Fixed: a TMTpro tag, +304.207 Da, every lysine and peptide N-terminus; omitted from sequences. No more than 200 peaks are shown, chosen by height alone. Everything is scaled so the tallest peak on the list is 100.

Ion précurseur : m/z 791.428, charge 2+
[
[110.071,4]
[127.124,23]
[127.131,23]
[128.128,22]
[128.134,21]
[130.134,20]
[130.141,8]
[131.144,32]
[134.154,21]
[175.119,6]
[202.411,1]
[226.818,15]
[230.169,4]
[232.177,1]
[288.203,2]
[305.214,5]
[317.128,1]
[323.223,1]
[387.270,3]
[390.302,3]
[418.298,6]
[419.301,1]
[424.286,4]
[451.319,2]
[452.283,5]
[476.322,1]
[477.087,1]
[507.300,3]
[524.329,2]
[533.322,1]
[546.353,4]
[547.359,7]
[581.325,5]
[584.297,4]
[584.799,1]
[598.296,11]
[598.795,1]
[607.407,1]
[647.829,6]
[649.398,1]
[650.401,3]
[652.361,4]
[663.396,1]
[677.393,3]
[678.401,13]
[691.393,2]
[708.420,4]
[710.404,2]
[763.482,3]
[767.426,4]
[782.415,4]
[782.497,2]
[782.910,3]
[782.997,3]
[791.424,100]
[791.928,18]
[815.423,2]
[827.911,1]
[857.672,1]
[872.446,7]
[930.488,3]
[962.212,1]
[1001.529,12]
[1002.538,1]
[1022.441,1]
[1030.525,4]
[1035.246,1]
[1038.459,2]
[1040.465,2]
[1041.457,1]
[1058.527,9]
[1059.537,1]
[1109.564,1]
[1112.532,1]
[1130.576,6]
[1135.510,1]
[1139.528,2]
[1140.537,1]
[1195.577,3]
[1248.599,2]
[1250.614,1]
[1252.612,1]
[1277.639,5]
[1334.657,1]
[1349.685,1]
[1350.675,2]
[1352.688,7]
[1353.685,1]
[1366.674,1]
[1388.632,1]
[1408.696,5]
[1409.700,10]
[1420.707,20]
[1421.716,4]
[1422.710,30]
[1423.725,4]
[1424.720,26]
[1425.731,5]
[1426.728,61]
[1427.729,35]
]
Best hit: FEAYGWHVIR (99%)
Modifications: only the fixed ones | Formula: C70[13C]7H109N17[15N]2O17 | Theoretical neutral mass: 1580.8424 Da | Bonds covered: 9 of 9 | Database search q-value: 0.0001
Assignments: 110.071 [imm(H)] | 127.124 [tag reporter] | 127.131 [tag reporter] | 128.128 [tag reporter] | 128.134 [tag reporter] | 130.134 [tag reporter] | 130.141 [tag reporter] | 131.144 [tag reporter] | 134.154 [tag reporter] | 175.119 [y1+] | 288.203 [y2+] | 305.214 [intact tag] | 387.270 [y3+] | 424.286 [a1+] | 452.283 [b1+] | 507.300 [y4-NH3+] | 524.329 [y4+] | 581.325 [b2+] | 598.296 [b7++] | 598.795 [b7++ isotope] | 647.829 [b8++] | 652.361 [b3+] | 710.404 [y5+] | 767.426 [y6+] | 782.415 [parent-H2O++] | 782.910 [parent-H2O++ isotope] | 791.424 [parent++] | 791.928 [parent++ isotope] | 815.423 [b4+] | 872.446 [b5+] | 930.488 [y7+] | 1001.529 [y8+] | 1002.538 [y8+ isotope] | 1030.525 [a6+] | 1058.527 [b6+] | 1059.537 [b6+ isotope] | 1130.576 [y9+] | 1195.577 [b7+]

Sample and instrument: The digesting enzyme was trypsin. Which instrument? Orbitrap Fusion Lumos.